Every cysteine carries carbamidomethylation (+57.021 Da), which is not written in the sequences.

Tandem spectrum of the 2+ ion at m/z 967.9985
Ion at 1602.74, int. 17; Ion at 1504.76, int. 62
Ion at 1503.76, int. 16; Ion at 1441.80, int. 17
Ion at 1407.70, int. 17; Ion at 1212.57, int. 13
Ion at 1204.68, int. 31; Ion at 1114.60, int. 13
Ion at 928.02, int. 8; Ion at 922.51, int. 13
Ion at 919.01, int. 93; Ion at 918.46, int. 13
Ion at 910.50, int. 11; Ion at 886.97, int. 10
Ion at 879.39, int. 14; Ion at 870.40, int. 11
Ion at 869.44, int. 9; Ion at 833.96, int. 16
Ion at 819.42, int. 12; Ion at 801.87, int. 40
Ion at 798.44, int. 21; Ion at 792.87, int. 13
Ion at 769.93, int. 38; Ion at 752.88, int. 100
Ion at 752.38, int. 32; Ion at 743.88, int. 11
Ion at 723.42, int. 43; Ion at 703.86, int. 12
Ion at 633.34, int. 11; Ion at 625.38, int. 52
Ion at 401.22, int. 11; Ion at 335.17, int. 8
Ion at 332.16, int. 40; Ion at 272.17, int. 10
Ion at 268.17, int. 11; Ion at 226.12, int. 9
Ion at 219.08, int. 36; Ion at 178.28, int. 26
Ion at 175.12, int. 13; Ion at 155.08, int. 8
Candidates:
  GLAGPPAS[+79.9663]PGKAQPPKPER | 0.99
Calculated mass: 1933.9775 Da; Error: +2.5 ppm; Cleavages seen: 6 of 18
Peak identities: precursor-H3PO4++ at 919.01, y6 at 723.42, y15-H3PO4++ at 769.93, y11 at 1204.68, y16-H3PO4++ at 798.44, y14-H3PO4 at 1441.80, y17-H3PO4++ at 833.96, y8 at 922.51, b13 at 1212.57, y1 at 175.12, b13-H3PO4 at 1114.60, b15++ at 703.86, y3 at 401.22, b8-H3PO4 at 633.34, internal AGP at 226.12

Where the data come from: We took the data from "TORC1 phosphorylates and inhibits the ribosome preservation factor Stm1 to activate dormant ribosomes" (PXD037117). The study's record names Saccharomyces cerevisiae and Homo sapiens. Cells lysed in guanidine HCl, reduced, alkylated with chloroacetamide, trypsin digested, C18 desalted, Fe(III)-IMAC phosphopeptide enrichment; EASY-nLC 1200 C18 nanoLC, Orbitrap Fusion Lumos DDA with HCD and Orbitrap MS2. The data come from Orbitrap Fusion Lumos.